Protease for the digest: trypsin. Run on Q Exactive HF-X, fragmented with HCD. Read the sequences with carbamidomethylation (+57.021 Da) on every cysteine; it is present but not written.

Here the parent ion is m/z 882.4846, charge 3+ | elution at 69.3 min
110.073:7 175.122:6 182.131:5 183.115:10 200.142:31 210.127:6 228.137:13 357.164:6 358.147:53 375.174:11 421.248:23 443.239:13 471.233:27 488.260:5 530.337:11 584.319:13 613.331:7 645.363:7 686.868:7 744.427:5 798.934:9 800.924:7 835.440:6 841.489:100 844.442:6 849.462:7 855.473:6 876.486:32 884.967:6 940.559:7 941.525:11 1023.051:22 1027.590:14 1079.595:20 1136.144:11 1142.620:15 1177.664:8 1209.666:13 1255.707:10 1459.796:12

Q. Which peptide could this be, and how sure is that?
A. QVM(+15.99)ILYALTHGFLDSVPVDEILR, 0.99

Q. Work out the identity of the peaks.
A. 841.489 y7 | 358.147 b3-NH3 | 876.486 parent-H2O+++ | 200.142 a2 | 471.233 b4-NH3 | 421.248 y7++ | 1023.051 y18++ | 1079.595 y19++ | 1142.620 y10 | 1027.590 y9 | 584.319 b5-NH3 | 228.137 b2 | 1209.666 y21++ | 1459.796 y13 | 530.337 y4 | 941.525 y17++ | 375.174 b3 | 1136.144 y20++ | 1255.707 y11 | 798.934 y14++ | 1177.664 y21-CH4SO++ | 110.073 immonium H | 849.462 y15++ | 613.331 b11-H2O++ | 645.363 y5 | 800.924 b14-H2O++ | 940.559 y8 | 686.868 b12-H2O++ | 210.127 b2-H2O | 844.442 b15-H2O++ | 175.122 y1 | 357.164 b3-H2O | 488.260 b4 | 744.427 y6